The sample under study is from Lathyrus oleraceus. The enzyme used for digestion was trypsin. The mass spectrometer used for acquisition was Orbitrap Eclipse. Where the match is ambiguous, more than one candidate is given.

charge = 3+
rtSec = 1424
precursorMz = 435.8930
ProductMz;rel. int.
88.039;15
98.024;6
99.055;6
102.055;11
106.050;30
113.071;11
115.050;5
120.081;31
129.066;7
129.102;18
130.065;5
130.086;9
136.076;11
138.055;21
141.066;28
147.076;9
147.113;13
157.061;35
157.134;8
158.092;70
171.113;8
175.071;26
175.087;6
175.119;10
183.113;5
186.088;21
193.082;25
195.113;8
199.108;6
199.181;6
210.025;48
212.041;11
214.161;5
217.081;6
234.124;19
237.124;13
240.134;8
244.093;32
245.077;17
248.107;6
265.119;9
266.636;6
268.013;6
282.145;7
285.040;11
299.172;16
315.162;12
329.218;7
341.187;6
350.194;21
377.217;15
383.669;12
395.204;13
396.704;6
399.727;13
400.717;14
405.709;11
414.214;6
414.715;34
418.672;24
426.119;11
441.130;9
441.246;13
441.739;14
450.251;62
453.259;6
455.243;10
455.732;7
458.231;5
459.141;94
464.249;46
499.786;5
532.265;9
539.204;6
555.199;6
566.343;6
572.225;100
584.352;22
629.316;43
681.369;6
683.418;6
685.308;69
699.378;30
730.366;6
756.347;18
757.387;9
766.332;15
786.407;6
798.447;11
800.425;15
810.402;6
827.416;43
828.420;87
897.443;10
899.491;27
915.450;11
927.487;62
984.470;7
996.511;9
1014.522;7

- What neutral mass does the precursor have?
  1304.657 Da, where the mass equals 3 times (m/z − 1.00728).

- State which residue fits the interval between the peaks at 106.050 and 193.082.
  For a gap of 87.032, the match is serine (S), with residue mass 87.032.

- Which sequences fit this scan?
  RKGLEDEVVSSS (prob. 98%)

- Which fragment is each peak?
  88.039 → y1-H2O
102.055 → immonium E
106.050 → y1
175.071 → y2-H2O
193.082 → y2
341.187 → b6-H2O^2
350.194 → b6^2
405.709 → b7-H2O^2
414.715 → b7^2
455.243 → b8-H2O^2
455.732 → b8-NH3^2
464.249 → b8^2
566.343 → b5-H2O
584.352 → b5
681.369 → b6-H2O
699.378 → b6
800.425 → a7
828.420 → b7
899.491 → a8
927.487 → b8
Further peaks fit a co-eluting peptide: NFAM[+15.9949]PTPHGYR, 3+, precursor 436.20. Ions: y1 175.119, y3 395.204, y4 532.265, y5 629.316, y6 730.366, y7 827.416